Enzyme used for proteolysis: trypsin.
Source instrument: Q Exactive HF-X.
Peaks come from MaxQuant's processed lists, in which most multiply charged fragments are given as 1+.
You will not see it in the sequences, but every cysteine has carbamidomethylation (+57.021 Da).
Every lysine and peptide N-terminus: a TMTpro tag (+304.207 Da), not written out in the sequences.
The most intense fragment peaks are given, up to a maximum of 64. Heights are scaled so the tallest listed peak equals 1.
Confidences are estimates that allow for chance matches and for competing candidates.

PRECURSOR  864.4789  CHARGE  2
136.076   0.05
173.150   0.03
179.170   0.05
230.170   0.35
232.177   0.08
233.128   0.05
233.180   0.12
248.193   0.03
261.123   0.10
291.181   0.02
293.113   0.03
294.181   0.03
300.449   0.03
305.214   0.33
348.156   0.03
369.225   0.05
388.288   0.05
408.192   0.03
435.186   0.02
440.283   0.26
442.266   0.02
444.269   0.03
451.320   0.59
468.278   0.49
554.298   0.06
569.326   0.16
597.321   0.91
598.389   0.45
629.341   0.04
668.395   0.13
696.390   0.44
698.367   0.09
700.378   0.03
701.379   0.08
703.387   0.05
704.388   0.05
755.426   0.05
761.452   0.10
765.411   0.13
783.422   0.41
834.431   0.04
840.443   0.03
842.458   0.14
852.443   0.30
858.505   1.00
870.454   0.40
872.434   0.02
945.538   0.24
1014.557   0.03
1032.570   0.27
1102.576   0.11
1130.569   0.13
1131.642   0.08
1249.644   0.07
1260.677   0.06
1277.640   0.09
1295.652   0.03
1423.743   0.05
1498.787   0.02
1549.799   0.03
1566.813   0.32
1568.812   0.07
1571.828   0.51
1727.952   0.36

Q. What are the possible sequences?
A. YEVSSPYFK
How sure: 99%
Runners-up: none

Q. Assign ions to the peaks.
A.
451.320: y1
598.389: y2
761.452: y3
858.505: y4
945.538: y5
1032.570: y6
1131.642: y7
1260.677: y8
468.278: b1
597.321: b2
696.390: b3
783.422: b4
870.454: b5
1130.569: b7
1277.640: b8
1014.557: y6-H2O
765.411: b4-H2O
852.443: b5-H2O
440.283: a1
569.326: a2
668.395: a3
755.426: a4
842.458: a5
1102.576: a7
1249.644: a8
1727.952: precursor
233.128: internal-PY-CO
261.123: internal-PY
348.156: internal-SPY
408.192: internal-PYF
435.186: internal-SSPY
136.076: imm Y
305.214: whole tag